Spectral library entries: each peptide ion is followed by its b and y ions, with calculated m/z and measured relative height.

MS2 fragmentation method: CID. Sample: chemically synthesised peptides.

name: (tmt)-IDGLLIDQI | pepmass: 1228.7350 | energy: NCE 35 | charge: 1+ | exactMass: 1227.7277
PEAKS
- 458.281 (200) = b2
- 515.303 (60) = b3
- 628.387 (200) = b4
- 741.471 (360) = b5
- 854.555 (360) = b6
- 969.582 (999) = b7
- 1097.640 (310) = b8

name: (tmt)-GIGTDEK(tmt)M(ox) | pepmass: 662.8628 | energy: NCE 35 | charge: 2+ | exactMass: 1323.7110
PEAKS
- 400.276 (200) = b2
- 580.340 (599) = b7^2
- 652.354 (400) = y3
- 673.372 (999) = b5
- 802.414 (200) = b6

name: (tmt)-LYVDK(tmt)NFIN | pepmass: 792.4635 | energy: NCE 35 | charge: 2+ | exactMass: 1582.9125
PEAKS
- 343.254 (80) = b1
- 490.274 (10) = y6^2
- 506.318 (80) = b2
- 507.256 (20) = y4
- 539.339 (50) = b5^2
- 596.361 (140) = b6^2
- 605.386 (70) = b3
- 621.340 (40) = y8^2
- 669.895 (599) = b7^2
- 720.413 (400) = b4
- 726.437 (999) = b8^2
- 864.514 (260) = y5
- 979.541 (60) = y6
- 1078.609 (50) = y7
- 1241.673 (80) = y8
- 1338.782 (20) = b7

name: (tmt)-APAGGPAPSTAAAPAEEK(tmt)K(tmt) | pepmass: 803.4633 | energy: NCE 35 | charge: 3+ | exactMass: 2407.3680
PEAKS
- 301.207 (150) = b1
- 367.270 (70) = y2^2
- 376.276 (200) = y1
- 431.792 (80) = y3^2
- 469.297 (50) = b3
- 496.313 (50) = y4^2
- 526.319 (50) = b4
- 531.832 (20) = y5^2
- 580.358 (619) = y6^2
- 583.340 (170) = b5
- 615.877 (190) = y7^2
- 651.395 (130) = y8^2
- 680.393 (30) = b6
- 686.914 (80) = y9^2
- 733.534 (100) = y2
- 737.438 (90) = y10^2
- 751.430 (799) = b7
- 780.953 (90) = y11^2
- 829.480 (340) = y12^2
- 848.483 (10) = b8
- 862.576 (60) = y3
- 864.998 (40) = y13^2
- 913.525 (150) = y14^2
- 935.515 (80) = b9
- 942.036 (40) = y15^2
- 970.546 (130) = y16^2
- 991.619 (80) = y4
- 1006.065 (60) = y17^2
- 1017.057 (150) = b18^2
- 1036.562 (50) = b10
- 1054.591 (999) = y18^2
- 1062.656 (60) = y5
- 1107.600 (50) = b11
- 1159.709 (709) = y6
- 1178.637 (90) = b12
- 1230.746 (180) = y7
- 1249.674 (180) = b13
- 1301.783 (70) = y8
- 1372.820 (30) = y9
- 1546.806 (20) = b16
- 1657.953 (20) = y12

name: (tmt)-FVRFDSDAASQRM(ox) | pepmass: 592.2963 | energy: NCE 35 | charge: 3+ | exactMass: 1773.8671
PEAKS
- 447.755 (999) = b5^2
- 537.245 (312) = y4
- 548.785 (687) = b7^2
- 619.822 (125) = b9^2
- 679.319 (312) = y6
- 727.367 (62) = b11^2
- 881.378 (187) = y8

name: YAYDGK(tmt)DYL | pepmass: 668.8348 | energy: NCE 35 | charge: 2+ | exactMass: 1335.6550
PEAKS
- 235.108 (60) = b2
- 295.165 (40) = y2
- 398.171 (50) = b3
- 410.192 (10) = y3
- 464.242 (70) = b6^2
- 470.253 (20) = y6^2
- 513.198 (190) = b4
- 521.756 (130) = b7^2
- 551.785 (699) = y7^2
- 570.219 (20) = b5
- 587.303 (50) = y8^2
- 603.287 (999) = b8^2
- 767.450 (30) = y4
- 824.472 (210) = y5
- 927.477 (80) = b6
- 939.498 (240) = y6
- 1042.504 (90) = b7
- 1102.562 (60) = y7
- 1205.568 (10) = b8